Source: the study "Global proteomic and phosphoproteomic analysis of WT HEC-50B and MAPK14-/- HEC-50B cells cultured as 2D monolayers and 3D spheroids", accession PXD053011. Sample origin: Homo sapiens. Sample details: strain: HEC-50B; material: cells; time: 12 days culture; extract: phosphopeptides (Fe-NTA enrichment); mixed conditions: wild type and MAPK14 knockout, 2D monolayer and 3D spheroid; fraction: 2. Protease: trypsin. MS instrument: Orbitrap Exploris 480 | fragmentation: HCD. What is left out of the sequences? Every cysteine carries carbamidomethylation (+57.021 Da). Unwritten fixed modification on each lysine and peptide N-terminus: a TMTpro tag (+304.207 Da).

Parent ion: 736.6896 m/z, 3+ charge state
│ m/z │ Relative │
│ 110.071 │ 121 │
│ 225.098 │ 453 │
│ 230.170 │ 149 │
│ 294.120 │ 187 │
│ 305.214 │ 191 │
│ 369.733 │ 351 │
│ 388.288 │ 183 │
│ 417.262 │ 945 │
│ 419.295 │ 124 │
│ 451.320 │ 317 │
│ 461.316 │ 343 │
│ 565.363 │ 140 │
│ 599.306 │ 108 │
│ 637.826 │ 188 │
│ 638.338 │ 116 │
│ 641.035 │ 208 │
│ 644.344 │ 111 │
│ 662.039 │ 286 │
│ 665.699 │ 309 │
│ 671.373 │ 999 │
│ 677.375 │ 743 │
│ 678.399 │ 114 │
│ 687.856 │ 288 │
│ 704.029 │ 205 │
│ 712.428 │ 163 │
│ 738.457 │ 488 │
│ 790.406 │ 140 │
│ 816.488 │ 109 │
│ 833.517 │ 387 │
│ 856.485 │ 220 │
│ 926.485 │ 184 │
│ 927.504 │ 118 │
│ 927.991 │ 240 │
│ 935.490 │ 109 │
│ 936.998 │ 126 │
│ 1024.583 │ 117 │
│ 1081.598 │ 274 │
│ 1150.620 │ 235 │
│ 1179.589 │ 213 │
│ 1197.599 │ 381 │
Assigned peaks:
y1	451.320
y4	833.517
y4++	417.262
b1	461.316
y4-NH3	816.488
y8-H3PO4++	637.826
b4-H3PO4	738.457
b4-H3PO4++	369.733
precursor-H3PO4+++	704.029
whole tag	305.214
Ranking: {"RPPT[+79.9663]PCS[+79.9663]DPERK": "highly likely"}
Elemental formula: C75[13C]14H150N22[15N]4O32P2S
Calculated monoisotopic mass: 2207.0457 Da
Precursor mass error: +0.6 ppm
Explained intensity: 33%
Bonds covered: 3 of 11
Organism: Homo sapiens
Precursor neutral mass: 2207.047 Da